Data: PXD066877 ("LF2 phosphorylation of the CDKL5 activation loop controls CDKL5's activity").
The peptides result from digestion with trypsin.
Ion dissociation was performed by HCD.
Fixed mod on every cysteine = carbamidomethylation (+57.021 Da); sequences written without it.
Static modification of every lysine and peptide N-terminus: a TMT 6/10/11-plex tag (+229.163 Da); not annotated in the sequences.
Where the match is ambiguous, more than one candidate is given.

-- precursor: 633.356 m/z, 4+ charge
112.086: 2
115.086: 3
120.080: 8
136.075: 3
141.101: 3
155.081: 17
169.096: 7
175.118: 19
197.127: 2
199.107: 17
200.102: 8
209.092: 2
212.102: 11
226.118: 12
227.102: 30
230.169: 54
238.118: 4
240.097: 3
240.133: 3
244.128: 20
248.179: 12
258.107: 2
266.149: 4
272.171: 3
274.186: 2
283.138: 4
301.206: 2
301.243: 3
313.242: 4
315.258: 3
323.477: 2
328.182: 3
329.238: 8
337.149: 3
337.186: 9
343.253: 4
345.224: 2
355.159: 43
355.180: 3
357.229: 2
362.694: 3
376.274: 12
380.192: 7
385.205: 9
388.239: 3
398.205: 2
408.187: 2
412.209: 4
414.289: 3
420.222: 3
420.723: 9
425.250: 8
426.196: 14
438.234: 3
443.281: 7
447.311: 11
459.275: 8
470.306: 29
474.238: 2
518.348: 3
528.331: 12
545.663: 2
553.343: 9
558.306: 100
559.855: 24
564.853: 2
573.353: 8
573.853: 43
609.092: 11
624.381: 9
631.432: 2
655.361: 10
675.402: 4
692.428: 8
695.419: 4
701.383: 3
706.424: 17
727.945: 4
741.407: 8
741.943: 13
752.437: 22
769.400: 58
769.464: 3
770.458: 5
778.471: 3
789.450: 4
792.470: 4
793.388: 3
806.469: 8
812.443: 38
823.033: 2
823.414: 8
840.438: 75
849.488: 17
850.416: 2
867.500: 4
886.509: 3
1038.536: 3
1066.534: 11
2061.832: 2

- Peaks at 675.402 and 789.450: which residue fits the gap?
  The gap comes to 114.048. The residue that fits is asparagine (N), residue mass 114.043.

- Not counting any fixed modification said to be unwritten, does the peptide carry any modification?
  Yes, the peptide carries phosphorylation on T16.

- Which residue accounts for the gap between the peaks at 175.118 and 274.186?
  The interval measures 99.068 and matches valine (V), residue mass 99.068.

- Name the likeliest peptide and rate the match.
  LANFNKPPAATPGAAT[+79.9663]PVVR
Certainty: very strong, 99%

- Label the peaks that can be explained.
  immonium R-17 (112.086), immonium F (120.080), y1 (175.118), int(GAA) (200.102), int(PGA) (226.118), intact tag (230.169), int(PAA) (240.133), int(AAT) (244.128), int(PPA) (266.149), y2 (274.186), a1 (315.258), int(PPAA) (337.186), b1 (343.253), b2 (414.289), y9-98^2 (425.250), int(PPAAT) (438.234), y4 (470.306), y9^2 (474.238), b3 (528.331), y5-98 (553.343), b6-18^2 (564.853), b6^2 (573.853), y6-98 (624.381), b4 (675.402), y7-98 (695.419), b9^2 (706.424), b10^2 (741.943), y8-98 (752.437), b5 (789.450), b11^2 (792.470), y7 (793.388), y9-98 (849.488), y8 (850.416)

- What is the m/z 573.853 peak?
  m/z 573.853: b6^2, the first 6 residues (LANFNK), charge 2+.

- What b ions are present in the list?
  b1, b2, b3, b4, b5, b6, b9, b10 and b11.

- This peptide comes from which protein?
  Phosphodiesterase (CHLRE_02g143400v5, A0A2K3E402), residues 1063 to 1082.

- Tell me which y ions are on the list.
  y1, y2, y4, y7, y8 and y9.